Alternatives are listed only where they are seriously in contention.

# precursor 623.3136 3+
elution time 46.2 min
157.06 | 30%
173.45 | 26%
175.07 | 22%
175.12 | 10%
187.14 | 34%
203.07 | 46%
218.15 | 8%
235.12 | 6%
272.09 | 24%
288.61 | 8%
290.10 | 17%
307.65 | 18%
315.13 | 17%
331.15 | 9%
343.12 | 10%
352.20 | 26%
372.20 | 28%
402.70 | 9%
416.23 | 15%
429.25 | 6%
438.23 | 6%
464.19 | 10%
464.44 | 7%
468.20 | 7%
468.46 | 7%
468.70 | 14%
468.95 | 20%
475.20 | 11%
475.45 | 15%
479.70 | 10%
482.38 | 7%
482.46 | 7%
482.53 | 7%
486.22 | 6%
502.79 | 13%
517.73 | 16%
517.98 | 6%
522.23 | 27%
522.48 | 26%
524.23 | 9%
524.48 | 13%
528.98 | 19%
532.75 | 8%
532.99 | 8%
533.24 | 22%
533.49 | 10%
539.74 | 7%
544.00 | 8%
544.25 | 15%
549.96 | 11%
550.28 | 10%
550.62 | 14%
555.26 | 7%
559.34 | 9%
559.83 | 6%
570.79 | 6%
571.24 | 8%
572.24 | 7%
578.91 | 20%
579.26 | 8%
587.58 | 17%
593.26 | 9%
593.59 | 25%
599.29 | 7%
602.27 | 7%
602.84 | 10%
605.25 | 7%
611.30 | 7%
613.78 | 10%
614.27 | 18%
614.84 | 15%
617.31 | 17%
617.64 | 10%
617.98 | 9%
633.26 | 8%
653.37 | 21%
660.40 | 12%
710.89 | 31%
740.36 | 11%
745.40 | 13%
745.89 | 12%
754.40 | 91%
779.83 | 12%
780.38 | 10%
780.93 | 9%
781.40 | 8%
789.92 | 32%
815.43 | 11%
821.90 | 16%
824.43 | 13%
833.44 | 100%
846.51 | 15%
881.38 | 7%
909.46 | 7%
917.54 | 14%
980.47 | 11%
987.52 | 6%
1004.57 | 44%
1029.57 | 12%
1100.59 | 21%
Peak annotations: 175.07 [a2] | 203.07 [b2] | 272.09 [b3-18] | 290.10 [b3] | 343.12 [b4-18] | 429.25 [y4-17] | 502.79 [y9^2] | 559.34 [y10^2] | 602.84 [y11^2] | 617.31 [prec-18^3] | 617.64 [prec-17^3] | 653.37 [y12^2] | 660.40 [y6] | 710.89 [y13^2] | 745.40 [y14-18^2] | 745.89 [y14-17^2] | 754.40 [y14^2] | 780.93 [y15-18^2] | 781.40 [y15-17^2] | 789.92 [y15^2] | 824.43 [y16-18^2] | 833.44 [y16^2] | 846.51 [y7] | 917.54 [y8] | 1004.57 [y9]
Match: SDSASDTSISAK[Carboxymethyl]TINGKK - 0.75
Measured neutral mass: 1866.919 Da

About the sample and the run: Protease used: trypsin. What were the spectra measured on? Orbitrap Fusion.